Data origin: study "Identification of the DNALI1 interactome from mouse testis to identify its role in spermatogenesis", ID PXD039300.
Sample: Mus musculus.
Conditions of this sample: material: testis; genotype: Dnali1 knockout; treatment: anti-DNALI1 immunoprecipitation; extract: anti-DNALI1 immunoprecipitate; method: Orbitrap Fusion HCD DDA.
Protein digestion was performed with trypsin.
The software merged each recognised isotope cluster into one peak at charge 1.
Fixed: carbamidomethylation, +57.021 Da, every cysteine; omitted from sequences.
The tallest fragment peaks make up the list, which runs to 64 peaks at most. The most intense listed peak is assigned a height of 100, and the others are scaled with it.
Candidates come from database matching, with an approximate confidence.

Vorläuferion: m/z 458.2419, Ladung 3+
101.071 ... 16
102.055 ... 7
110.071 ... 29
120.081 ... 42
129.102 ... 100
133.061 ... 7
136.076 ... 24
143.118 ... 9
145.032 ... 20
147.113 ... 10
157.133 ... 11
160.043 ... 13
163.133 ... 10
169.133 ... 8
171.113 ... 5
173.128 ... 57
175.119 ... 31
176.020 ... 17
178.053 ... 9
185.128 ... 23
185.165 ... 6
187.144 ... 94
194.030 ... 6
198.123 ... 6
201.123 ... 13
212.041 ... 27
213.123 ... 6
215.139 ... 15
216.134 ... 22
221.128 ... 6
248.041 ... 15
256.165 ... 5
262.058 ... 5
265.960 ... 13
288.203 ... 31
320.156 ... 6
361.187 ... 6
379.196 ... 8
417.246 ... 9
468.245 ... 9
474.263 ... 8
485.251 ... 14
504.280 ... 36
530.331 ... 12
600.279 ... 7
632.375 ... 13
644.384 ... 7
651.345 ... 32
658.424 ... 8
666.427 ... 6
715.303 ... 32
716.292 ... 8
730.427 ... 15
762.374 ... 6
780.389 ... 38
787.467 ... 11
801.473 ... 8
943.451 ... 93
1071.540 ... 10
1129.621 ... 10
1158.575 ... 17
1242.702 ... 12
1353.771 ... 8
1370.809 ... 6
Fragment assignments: 175.119 (y1 +R), 288.203 (y2 +I), 417.246 (y3 +E), 504.280 (y4 +S), 651.345 (y5 +F), 780.389 (y6 +E), 943.451 (y7 +Y), 1071.540 (y8 +K), 1158.575 (y9 +S), 215.139 (b2 +TL), 762.374 (y6-H2O), 187.144 (a2), 173.128 (int(LS-CO)), 198.123 (int(SK-H2O)), 201.123 (int(LS)), 216.134 (int(SK)), 361.187 (int(SKY-H2O)), 379.196 (int(SKY)), 102.055 (imm(E)), 120.081 (imm(F)), 136.076 (imm(Y))
Candidate: TLSKYEFSEIR
Chance of being right: 99%
Not ruled out: none close
Modifications: none; Formula: C62H97N15O20; Theoretical neutral mass: 1371.7034 Da; Error: +0.3 ppm; Backbone bonds with an ion: 9 of 10; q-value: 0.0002; Protein match: Protein disulfide isomerase Creld2 (Creld2, Q9CYA0); Protein positions: 62-72; Taxon: Mus musculus; Observed mass: 1371.704 Da; Order taken from the database: T1-L2